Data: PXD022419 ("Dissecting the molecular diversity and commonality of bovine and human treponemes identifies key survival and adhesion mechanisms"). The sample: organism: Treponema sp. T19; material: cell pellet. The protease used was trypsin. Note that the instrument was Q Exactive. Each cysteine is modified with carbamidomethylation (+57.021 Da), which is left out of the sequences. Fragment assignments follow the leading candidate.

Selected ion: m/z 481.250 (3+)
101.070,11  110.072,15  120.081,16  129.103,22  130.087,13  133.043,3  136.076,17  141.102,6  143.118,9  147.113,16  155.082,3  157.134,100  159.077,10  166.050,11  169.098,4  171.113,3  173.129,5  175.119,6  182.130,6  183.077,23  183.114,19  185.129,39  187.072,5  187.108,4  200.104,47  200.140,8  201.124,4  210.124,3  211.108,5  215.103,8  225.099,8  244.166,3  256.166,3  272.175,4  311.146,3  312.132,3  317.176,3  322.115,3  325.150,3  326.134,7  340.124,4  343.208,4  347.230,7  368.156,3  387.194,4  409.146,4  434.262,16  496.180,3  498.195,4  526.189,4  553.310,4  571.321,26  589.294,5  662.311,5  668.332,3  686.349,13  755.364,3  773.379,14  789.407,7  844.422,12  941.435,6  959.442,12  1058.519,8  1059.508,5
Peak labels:
y1	147.113
y3	347.230
y4	434.262
y5	571.321
y6	686.349
y7	773.379
y7(2+)	387.194
y8	844.422
y9	959.442
y10	1058.519
b2	185.129
b3	256.166
y1-H2O	129.103
y1-NH3	130.087
y5-H2O	553.310
y6-H2O	668.332
y7-H2O	755.364
y9-H2O	941.435
a2	157.134
int AS	159.077
int SL-CO	173.129
int SL-H2O	183.114
int DA	187.072
int VD-CO	187.108
int AQ	200.104
int SL	201.124
int VD	215.103
int HS	225.099
int HSS	312.132
int SN[+0.9840]H-H2O	322.115
int SN[+0.9840]H	340.124
immonium Q	101.070
immonium H	110.072
Assignment: ALAQVDASN[+0.9840]HSSLK
Conf.: 99%
Modified residues: deamidation on N9
Theoretical neutral mass: 1440.7209 Da
Explained intensity: 71%
Order not fixed by the main ion series: A1-L2, S12-L13